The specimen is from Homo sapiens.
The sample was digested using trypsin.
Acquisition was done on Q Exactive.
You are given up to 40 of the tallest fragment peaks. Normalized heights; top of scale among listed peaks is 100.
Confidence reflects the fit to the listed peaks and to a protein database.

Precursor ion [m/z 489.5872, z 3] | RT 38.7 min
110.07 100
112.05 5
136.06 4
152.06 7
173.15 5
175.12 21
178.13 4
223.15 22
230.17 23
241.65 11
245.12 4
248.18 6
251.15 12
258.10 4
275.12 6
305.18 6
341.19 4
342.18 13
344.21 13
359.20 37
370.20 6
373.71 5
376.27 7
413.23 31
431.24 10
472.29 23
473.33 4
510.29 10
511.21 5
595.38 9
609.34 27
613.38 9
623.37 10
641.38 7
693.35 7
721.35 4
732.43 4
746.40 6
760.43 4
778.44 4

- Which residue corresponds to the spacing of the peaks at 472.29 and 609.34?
  Observed difference: 137.05. Matching residue: histidine (H). Residue mass: 137.06.

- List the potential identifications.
  (tmt)-NS(ph)PIHHIPSR
ID confidence: 99%
Other possibilities: none

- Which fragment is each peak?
  175.12	y1 +R
359.20	y3 +PS
472.29	y4 +I
609.34	y5 +H
305.18	y5²⁺
746.40	y6 +H
373.71	y6²⁺
344.21	b1 +(tmt)-N
511.21	b2 +S(ph)
721.35	b4 +PI
245.12	y2-NH3
341.19	y3-H2O
342.18	y3-NH3
413.23	b2-H3PO4
510.29	b3-H3PO4
623.37	b4-H3PO4
760.43	b5-H3PO4
693.35	a4
223.15	internal-IH-CO
251.15	internal-IH
275.12	internal-HH
110.07	immonium H
230.17	tag ion

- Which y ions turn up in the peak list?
  y1, y3, y4, y5 and y6.

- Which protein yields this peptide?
  Bcl-2-associated transcription factor 1 (BCLAF1, Q9NYF8), residues 289 to 298.

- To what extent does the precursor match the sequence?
  Using the theoretical m/z of 489.5871, one obtains an error of +0.3 ppm.

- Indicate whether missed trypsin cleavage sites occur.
  No.